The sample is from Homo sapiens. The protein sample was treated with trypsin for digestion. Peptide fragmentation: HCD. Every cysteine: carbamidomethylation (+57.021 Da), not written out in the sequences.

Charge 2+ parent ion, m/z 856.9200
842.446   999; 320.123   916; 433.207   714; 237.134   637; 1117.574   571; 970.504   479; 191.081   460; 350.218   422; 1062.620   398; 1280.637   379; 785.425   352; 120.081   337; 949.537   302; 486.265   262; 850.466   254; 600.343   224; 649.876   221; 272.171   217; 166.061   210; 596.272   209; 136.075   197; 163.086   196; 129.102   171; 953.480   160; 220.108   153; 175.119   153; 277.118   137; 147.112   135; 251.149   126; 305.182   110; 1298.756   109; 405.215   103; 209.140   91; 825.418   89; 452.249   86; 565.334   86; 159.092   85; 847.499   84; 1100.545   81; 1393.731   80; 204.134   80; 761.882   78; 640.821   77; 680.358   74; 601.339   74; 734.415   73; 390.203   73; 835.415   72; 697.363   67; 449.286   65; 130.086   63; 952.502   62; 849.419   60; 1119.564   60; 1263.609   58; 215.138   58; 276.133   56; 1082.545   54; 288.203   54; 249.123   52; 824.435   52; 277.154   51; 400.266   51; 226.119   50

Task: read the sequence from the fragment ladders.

Precursor neutral mass is 1711.825 Da (m/z 856.9200, charge state 2+).

y series, C-terminal end first, starting from the mass of water plus a proton (19.018):
y1 175.119: +156.101 = R
y2 272.171: +97.052 = P
y3 400.266: +128.095 = K
y5 601.339: +201.073 = a gap that could be N + S
y7 785.425: +184.086 = a gap that could be P + S
y8 842.446: +57.021 = G
y9 970.504: +128.058 = Q
y10 1117.574: +147.070 = F
y11 1280.637: +163.063 = Y
y12 1393.731: +113.094 = L/I
Subtracting the last y ion from MH+: 319.10 = a gap, not read here

b ladder (N-terminus first), start = proton (1.007):
b1 191.081: +190.074 = F with the terminal +43.01
b2 320.123: +129.042 = E
b3 433.207: +113.084 = L/I
b4 596.272: +163.065 = Y

Sequence with mass gaps: (carb)-FELYFQG{184.086}{201.073}KPR. Read L as L or I.

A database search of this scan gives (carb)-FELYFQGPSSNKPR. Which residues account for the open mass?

184.086: PS, 184.085 by calculation
201.073: SN, 201.075 by calculation
Total: 1711.832 Da calculated, 1711.825 Da from the precursor.

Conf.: confident, 99%
Annotated peaks: 120.081 = imm. F; 136.075 = imm. Y; 163.086 = a1; 175.119 = y1; 191.081 = b1; 272.171 = y2; 276.133 = int FQ; 277.154 = int LY; 320.123 = b2; 400.266 = y3; 405.215 = a3; 433.207 = b3; 596.272 = b4; 601.339 = y5; 640.821 = y11^2; 697.363 = y12^2; 761.882 = y13^2; 785.425 = y7; 824.435 = y8-H2O; 825.418 = y8-NH3; 842.446 = y8; 952.502 = y9-H2O; 953.480 = y9-NH3; 970.504 = y9; 1100.545 = y10-NH3; 1117.574 = y10; 1263.609 = y11-NH3; 1280.637 = y11; 1393.731 = y12